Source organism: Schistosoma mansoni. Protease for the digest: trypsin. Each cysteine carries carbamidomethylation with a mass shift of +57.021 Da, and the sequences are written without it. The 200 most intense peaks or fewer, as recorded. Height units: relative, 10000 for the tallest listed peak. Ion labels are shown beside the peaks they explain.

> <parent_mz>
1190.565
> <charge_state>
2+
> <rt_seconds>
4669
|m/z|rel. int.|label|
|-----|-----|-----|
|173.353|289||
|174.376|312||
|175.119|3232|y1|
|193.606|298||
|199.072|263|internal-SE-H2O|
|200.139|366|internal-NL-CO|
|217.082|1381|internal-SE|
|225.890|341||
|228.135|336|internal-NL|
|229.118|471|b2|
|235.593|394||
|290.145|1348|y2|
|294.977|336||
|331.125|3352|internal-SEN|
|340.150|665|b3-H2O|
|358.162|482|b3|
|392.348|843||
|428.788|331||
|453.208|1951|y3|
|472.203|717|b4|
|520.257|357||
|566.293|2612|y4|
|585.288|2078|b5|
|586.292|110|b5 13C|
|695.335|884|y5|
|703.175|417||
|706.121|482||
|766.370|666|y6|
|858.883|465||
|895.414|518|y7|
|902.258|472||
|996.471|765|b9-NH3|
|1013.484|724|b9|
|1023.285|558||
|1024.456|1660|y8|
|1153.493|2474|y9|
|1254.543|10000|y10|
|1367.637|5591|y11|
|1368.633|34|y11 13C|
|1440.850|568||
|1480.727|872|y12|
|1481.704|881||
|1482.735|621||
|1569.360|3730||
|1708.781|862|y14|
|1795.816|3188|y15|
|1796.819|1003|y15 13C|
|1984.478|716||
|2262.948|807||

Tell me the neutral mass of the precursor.
Result 2379.115 Da; calc: (m/z − 1.00728) × 2.

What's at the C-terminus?
That is arginine (R).

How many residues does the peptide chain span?
The peptide is 20 residues long.

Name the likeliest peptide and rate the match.
  (ac)-VSENLSNNLITEEEAELYDR, 0.99

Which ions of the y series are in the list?
y1, y2, y3, y4, y5, y6, y7, y8, y9, y10, y11, y12, y14 and y15.

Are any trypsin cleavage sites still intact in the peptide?
Missed sites: 0.